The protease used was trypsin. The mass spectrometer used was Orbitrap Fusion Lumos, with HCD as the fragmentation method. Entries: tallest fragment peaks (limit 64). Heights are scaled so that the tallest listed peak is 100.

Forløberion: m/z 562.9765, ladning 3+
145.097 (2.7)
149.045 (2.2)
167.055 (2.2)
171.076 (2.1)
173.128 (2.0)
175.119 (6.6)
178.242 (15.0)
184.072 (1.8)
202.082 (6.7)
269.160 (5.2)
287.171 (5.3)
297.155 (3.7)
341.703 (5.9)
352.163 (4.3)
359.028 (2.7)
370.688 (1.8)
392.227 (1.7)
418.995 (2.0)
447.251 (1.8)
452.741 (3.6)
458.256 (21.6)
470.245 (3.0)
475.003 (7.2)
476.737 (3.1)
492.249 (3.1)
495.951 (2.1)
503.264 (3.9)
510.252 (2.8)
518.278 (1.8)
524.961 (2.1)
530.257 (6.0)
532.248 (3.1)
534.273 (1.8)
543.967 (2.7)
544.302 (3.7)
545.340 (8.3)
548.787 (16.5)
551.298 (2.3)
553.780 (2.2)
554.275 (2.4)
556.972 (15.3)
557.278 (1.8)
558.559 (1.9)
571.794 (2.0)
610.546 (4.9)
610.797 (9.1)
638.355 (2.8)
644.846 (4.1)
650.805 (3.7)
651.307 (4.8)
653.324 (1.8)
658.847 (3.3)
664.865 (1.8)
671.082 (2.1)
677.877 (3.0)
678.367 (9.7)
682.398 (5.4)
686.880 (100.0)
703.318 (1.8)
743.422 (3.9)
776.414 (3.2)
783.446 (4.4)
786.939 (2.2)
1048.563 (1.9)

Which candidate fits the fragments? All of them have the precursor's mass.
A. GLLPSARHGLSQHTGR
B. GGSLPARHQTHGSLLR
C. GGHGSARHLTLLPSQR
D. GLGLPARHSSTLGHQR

Candidate B. Matched b and y ions stand at 3 for A, 16 for B, 2 for C and 1 for D.

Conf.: 0.99
Peak labels: [(686.880, "y12++"), (556.972, "precursor-H2O+++"), (678.367, "y12-NH3++"), (545.340, "y5"), (202.082, "b3"), (175.119, "y1"), (341.703, "y6++"), (682.398, "y6"), (783.446, "y7"), (743.422, "y13++"), (503.264, "b10++"), (544.302, "y15+++ isotope"), (297.155, "b4-H2O"), (452.741, "b9++"), (776.414, "b8"), (677.877, "y12-H2O++"), (638.355, "y11++"), (543.967, "y15+++"), (786.939, "y14++"), (495.951, "y13+++"), (524.961, "y14+++"), (571.794, "b11++"), (1048.563, "y9"), (447.251, "y8-H2O++"), (184.072, "b3-H2O"), (392.227, "y7++")]